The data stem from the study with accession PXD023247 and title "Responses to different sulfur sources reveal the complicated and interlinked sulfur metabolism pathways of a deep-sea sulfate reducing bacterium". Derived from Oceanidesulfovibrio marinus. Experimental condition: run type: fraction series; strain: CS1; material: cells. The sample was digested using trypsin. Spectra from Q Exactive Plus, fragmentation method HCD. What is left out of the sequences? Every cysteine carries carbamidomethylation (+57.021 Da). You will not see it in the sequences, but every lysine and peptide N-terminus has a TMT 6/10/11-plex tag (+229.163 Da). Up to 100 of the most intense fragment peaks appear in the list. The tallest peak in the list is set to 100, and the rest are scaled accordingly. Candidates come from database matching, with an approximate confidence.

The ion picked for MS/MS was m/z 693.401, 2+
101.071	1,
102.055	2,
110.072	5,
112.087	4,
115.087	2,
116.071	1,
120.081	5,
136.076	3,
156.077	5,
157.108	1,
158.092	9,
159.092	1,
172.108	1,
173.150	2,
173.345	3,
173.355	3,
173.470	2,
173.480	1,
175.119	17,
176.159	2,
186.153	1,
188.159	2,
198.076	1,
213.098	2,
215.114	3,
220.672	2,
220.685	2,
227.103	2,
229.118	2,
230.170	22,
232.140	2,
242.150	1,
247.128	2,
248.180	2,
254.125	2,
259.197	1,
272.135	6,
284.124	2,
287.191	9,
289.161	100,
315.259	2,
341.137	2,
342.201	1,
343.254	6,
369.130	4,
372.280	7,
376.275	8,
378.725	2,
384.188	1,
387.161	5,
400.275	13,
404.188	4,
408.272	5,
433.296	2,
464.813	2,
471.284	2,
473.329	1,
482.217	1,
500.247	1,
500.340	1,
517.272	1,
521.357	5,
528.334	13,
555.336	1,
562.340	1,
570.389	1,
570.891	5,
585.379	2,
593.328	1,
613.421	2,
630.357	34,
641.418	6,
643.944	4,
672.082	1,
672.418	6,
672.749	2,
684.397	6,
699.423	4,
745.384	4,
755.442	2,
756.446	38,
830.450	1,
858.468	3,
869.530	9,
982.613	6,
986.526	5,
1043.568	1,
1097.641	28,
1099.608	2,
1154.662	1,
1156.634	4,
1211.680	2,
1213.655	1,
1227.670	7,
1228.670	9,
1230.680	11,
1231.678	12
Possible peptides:
1. GIQIDLLDGGR [high]
Molecular formula: C57[13C]4H105N16[15N]O19
Calculated mass: 1384.7877 Da
Cleavages seen: 10 of 10
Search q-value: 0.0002
Stretches of unproven order: none
Marked peaks:
101.071  Q immonium
112.087  R-NH3 immonium
157.108  y1-H2O
158.092  y1-NH3
175.119  y1
215.114  y2-NH3
229.118  int(ID)
230.170  cleaved tag
232.140  y2
242.150  int(IQ)
259.197  a1
272.135  y3-NH3
287.191  b1
289.161  y3
342.201  int(IDL)
372.280  a2
387.161  y4-NH3
400.275  b2
404.188  y4
500.247  y5-NH3
500.340  a3
517.272  y5
528.334  b3
613.421  a4
630.357  y6
641.418  b4
684.397  parent-H2O 2+
745.384  y7
756.446  b5
858.468  y8
869.530  b6
982.613  b7
986.526  y9
1097.641  b8
1099.608  y10
1154.662  b9
1211.680  b10